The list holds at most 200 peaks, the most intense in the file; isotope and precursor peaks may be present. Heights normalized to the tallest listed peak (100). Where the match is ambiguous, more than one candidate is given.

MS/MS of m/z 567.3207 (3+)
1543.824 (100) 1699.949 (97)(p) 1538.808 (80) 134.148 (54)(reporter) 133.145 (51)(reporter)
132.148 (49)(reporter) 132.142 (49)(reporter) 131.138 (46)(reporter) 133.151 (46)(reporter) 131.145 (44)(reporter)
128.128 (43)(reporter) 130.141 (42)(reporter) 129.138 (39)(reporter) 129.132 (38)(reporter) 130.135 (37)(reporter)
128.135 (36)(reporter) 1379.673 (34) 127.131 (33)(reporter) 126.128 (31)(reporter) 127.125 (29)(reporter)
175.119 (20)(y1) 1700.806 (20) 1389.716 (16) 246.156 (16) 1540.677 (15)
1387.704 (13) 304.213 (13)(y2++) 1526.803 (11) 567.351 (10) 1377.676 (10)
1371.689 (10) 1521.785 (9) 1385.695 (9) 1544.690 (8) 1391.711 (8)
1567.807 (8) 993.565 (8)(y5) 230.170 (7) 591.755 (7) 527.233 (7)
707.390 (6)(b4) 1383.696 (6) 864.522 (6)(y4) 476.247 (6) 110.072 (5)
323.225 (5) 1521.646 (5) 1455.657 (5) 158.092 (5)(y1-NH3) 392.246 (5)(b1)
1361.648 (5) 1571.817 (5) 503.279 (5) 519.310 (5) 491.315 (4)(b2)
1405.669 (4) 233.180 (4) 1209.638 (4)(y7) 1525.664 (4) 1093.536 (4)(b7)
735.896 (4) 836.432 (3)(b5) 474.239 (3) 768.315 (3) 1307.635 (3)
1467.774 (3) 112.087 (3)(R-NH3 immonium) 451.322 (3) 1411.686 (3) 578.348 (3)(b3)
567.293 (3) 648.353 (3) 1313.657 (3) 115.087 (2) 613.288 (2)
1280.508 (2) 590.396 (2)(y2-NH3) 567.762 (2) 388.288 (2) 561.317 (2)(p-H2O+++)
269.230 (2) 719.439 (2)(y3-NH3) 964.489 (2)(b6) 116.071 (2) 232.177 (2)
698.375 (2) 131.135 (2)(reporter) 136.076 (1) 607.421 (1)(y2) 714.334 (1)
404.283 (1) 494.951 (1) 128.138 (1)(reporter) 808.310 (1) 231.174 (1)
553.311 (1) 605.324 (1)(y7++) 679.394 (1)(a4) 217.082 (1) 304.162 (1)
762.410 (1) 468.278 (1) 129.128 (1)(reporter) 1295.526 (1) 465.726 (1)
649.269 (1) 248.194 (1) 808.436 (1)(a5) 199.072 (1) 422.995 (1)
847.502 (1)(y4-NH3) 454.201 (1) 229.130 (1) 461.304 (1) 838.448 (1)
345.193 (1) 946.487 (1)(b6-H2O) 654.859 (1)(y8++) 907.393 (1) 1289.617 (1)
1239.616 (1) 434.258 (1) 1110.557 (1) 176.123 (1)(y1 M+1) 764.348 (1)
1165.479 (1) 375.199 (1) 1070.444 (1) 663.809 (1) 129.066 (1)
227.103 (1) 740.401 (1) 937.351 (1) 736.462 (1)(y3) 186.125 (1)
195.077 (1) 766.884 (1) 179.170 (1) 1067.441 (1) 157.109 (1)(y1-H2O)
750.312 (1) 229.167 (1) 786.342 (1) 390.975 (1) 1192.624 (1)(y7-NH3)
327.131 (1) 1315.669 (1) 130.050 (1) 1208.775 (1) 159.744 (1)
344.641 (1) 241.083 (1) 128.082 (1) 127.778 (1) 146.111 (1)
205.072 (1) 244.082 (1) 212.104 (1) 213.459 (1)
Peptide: [TMTpro]-SVSEEQEK[TMTpro]R (90%)
Modified residues: a TMTpro tag on the N-terminus and a TMTpro tag on K8
Molecular formula: C59[13C]14H124N16[15N]4O25
Mass error: +0.3 ppm
Intensity explained: 61%
Backbone bonds with an ion: 8 of 8
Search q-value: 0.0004
Order not shown by the fragments: none

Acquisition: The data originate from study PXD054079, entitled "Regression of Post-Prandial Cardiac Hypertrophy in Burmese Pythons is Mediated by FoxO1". Species sampled: Python bivittatus. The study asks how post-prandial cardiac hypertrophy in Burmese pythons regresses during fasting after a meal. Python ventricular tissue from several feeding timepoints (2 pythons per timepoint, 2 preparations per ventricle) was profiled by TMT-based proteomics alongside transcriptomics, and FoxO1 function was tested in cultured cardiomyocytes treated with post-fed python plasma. Experimental condition: material: heart ventricle tissue; mixed: pooled feeding timepoints (TMT multiplex). The enzyme used for digestion was trypsin. The peptides were measured on Q Exactive HF-X. Peaks come from MaxQuant's processed lists, in which most multiply charged fragments are given as 1+.